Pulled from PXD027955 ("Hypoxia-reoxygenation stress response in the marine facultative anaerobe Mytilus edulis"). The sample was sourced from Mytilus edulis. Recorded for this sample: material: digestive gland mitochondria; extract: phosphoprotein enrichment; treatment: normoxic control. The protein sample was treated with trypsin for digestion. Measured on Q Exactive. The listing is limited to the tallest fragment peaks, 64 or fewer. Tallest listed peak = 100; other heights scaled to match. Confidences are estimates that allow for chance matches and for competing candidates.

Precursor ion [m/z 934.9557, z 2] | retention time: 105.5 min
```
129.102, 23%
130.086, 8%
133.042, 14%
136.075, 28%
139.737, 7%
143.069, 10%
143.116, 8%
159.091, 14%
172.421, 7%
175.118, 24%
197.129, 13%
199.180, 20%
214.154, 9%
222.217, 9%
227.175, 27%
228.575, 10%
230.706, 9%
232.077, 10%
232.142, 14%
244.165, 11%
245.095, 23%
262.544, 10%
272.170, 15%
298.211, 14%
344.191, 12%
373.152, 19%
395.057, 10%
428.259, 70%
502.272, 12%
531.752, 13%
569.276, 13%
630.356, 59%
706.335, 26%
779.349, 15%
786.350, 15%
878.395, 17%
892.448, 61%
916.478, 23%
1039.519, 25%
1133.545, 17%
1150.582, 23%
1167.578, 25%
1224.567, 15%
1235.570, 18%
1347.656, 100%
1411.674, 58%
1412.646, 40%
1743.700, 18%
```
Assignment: ILAC(cam)PM(ox)QFFDTTPVGR
Match confidence: very strong
Intensity explained: 50%
Protein: ATP-binding cassette sub-family C member 5 (MEDL_24321, A0A8S3RPR9)
Protein positions: 2224-2239
Organism: Mytilus edulis
Residues whose order the peaks leave open: P5-M6, F9-D10, P13-V14
Annotated peaks: {"y(1)": 175.118, "y(2)": 232.142, "y(4)": 428.259, "y(6)": 630.356, "y(8)": 892.448, "y(9)": 1039.519, "y(10)": 1167.578, "y(12)": 1411.674, "y(12)++": 706.335, "y(13)++": 786.350, "b(2)": 227.175, "b(3)": 298.211, "a(2)": 199.180, "PV internal": 197.129, "AC(cam) internal": 232.077, "PM(ox) internal": 245.095, "PM(ox)Q internal": 373.152, "imm C(cam)": 133.042}